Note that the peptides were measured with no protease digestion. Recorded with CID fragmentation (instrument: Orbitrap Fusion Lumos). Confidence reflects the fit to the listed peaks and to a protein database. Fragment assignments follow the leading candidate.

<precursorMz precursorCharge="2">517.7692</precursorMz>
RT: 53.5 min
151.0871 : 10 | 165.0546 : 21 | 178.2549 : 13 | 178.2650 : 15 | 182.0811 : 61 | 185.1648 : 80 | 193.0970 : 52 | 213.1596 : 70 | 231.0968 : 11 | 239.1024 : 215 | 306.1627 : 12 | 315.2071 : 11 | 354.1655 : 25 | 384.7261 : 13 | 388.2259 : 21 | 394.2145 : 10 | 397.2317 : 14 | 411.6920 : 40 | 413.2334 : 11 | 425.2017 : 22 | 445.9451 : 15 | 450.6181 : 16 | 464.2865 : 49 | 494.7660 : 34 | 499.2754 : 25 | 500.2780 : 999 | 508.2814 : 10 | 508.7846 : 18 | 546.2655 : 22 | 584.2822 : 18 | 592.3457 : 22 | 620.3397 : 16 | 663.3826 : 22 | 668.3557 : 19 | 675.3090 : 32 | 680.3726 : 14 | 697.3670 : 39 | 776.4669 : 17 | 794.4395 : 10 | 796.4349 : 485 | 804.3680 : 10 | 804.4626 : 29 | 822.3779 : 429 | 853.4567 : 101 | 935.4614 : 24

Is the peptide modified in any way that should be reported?
No, none to report.

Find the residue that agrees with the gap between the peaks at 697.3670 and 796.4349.
Measured gap 99.0679 versus residue mass 99.0684: a match to valine (V).

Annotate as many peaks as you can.
182.0811 is y1, 239.1024 is y2, 546.2655 is y5, 675.3090 is y6, 822.3779 is y7, 411.6920 is y7(2+), 935.4614 is y8, 213.1596 is b2, 697.3670 is b6, 796.4349 is b7, 853.4567 is b8, 804.3680 is y7-18, 185.1648 is a2

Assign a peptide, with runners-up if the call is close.
VLFEHAVGY - 99%